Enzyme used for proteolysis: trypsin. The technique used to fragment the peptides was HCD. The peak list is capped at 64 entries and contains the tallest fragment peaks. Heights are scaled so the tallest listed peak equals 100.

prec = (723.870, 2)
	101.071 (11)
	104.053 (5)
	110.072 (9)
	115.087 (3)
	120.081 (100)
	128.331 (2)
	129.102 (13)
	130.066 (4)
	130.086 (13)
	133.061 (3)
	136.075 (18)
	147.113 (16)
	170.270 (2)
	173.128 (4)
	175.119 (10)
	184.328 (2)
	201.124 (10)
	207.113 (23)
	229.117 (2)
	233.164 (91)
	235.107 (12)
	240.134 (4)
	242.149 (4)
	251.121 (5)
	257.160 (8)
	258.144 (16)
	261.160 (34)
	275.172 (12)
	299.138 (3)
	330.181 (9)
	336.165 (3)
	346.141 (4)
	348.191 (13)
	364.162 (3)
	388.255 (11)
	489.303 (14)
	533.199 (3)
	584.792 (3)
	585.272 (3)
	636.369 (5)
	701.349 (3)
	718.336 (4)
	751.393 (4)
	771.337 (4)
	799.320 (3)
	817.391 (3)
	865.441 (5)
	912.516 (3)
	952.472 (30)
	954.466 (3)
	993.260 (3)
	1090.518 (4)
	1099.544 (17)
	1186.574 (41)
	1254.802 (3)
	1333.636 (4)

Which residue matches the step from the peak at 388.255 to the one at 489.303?
The spacing comes out at 101.048. That corresponds to threonine (T), residue mass 101.048.

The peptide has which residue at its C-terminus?
Lysine (K)

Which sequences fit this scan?
1. IFSFSNDFTIQK: 99%

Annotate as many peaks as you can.
101.071 imm Q; 120.081 imm F; 129.102 y1-H2O; 130.086 y1-NH3; 147.113 y1; 207.113 internal FS-CO; 233.164 a2; 235.107 internal FS; 242.149 internal IQ; 257.160 y2-H2O; 258.144 y2-NH3; 261.160 b2; 275.172 y2; 330.181 b3-H2O; 348.191 b3; 388.255 y3; 489.303 y4; 585.272 y10-NH3++; 636.369 y5; 751.393 y6; 865.441 y7; 952.472 y8; 1099.544 y9; 1186.574 y10; 1333.636 y11

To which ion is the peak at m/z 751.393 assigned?
m/z 751.393 is identified as y6, representing the last 6 residues (DFTIQK), charge 1+.